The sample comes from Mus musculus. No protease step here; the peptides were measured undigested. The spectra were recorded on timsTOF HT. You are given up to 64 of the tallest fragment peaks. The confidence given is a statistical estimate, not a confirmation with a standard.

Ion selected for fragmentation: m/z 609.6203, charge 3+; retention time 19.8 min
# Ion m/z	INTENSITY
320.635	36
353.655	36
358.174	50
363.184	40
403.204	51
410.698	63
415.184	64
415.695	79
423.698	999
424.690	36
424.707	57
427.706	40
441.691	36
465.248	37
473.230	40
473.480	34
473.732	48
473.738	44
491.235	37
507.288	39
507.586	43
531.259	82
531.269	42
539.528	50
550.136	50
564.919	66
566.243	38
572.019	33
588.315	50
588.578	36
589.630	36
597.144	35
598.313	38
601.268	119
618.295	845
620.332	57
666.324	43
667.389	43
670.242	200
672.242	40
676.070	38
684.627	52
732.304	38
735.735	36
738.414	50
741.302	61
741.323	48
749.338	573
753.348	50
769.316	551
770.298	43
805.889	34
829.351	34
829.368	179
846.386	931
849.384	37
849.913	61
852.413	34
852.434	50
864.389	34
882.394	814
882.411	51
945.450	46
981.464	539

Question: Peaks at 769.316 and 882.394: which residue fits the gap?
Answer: A difference of 113.078 is observed; it matches leucine or isoleucine (L/I), residue mass 113.084.

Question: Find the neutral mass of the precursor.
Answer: Computed: 1825.839 Da. Method: (m/z − 1.00728) × 3.

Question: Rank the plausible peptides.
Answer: (ac)-SSSNDHVLVPMSQRNN 0.99

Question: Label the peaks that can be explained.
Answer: y7^2 at 423.70 | y7 at 846.39 | y5 at 618.30 | b8 at 882.39 | y6 at 749.34 | b7 at 769.32 | b9 at 981.46 | b6 at 670.24 | y7-NH3 at 829.37 | y5-NH3 at 601.27 | y4 at 531.26 | y7-NH3^2 at 415.18 | y3 at 403.20 | y8 at 945.45 | y8^2 at 473.23 | y6-NH3 at 732.30 | int(DHVL) at 465.25 | b9^2 at 491.24 | b8-H2O at 864.39 | y14^2 at 805.89